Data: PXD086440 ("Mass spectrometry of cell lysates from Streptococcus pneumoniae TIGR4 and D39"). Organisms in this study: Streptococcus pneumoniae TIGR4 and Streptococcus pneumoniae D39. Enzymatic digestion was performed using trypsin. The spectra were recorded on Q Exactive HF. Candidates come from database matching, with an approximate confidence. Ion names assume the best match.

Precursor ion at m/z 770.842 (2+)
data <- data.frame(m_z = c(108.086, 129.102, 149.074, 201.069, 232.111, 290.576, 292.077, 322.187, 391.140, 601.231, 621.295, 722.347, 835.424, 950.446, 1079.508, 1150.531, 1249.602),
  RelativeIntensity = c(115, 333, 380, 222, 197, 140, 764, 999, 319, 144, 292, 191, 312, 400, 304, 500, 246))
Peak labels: y2 = 322.19, y5 = 621.30, y6 = 722.35, y7 = 835.42, y8 = 950.45, y9 = 1079.51, y10 = 1150.53, y11 = 1249.60, b2 = 292.08, b3 = 391.14
Proposed peptide: MC[Carbamidomethyl]VAEDITPSDFR
Match confidence: high
Modified residues: carbamidomethylation on C2
Calculated mass: 1539.6698 Da
Matched intensity: 74%
Cleavages seen: 8 of 12
Source protein: Riboflavin biosynthesis protein RibBA (ribB, A0A0H2ZMP2)
Residues: 109-121
Taxon: Streptococcus pneumoniae
Stretches of unproven order: M1-C2, P9-D11, F12-R13